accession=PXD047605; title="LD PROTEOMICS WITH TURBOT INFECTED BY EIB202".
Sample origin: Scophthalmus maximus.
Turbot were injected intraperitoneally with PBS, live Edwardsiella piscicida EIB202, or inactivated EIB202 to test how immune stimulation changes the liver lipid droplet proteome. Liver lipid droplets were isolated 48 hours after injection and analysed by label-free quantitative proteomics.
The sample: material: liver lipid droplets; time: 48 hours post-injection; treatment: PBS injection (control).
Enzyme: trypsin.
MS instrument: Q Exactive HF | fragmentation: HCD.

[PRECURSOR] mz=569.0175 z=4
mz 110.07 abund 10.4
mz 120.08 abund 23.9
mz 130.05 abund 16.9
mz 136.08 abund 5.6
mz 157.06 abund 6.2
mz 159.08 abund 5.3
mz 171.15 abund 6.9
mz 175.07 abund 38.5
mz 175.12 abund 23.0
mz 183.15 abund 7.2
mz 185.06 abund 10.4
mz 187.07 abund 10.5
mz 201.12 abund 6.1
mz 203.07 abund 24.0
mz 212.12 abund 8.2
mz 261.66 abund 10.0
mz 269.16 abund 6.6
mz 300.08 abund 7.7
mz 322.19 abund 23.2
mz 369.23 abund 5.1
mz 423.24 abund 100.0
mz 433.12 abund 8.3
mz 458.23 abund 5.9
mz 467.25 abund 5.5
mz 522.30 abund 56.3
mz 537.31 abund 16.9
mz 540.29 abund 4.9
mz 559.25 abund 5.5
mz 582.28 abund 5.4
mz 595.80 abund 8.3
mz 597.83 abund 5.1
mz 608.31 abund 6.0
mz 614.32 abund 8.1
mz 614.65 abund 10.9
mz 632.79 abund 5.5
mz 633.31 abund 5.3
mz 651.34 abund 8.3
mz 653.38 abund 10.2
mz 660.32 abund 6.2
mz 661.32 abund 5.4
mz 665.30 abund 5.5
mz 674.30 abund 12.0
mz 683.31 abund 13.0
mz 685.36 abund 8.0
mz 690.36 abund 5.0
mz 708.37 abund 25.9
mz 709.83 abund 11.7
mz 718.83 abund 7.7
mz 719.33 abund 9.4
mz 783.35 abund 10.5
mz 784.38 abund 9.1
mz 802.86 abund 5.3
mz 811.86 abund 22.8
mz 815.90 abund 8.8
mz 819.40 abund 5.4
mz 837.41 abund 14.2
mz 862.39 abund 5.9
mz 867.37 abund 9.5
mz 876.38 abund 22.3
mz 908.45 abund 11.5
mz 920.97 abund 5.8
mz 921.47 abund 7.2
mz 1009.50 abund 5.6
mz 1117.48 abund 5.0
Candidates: {"DSDDPLSHIHFTAEGEVTFR": "firm"}
Calculated mass: 2272.0396 Da
Cleavages seen: 13 of 19
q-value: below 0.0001
Neutral mass: 2272.041 Da
Order not shown by the fragments: D1-S2, P5-L6, S7-H10
Peaks accounted for: 110.07 immonium H, 120.08 immonium F, 159.08 internal-EG-CO, 175.07 a2+, 175.12 y1+, 185.06 b2-H2O+, 187.07 internal-EG, 201.12 internal-LS, 203.07 b2+, 212.12 y3++, 261.66 y4++, 300.08 b3-H2O+, 322.19 y2+, 423.24 y3+, 433.12 b4+, 522.30 y4+, 559.25 b10++, 614.32 y16+++, 614.65 y16+++ isotope, 632.79 b11++, 651.34 y5+, 674.30 b12-H2O++, 683.31 b12++, 690.36 y6-H2O+, 708.37 y6+, 709.83 b13-H2O++, 718.83 b13++, 719.33 b13++ isotope, 783.35 b14++, 802.86 b15-H2O++, 811.86 b15++, 815.90 y14++, 819.40 y7-H2O+, 837.41 y7+, 867.37 b16-H2O++, 876.38 b16++, 908.45 y8+, 920.97 y16++, 921.47 y16++ isotope, 1009.50 y9+, 1117.48 b10+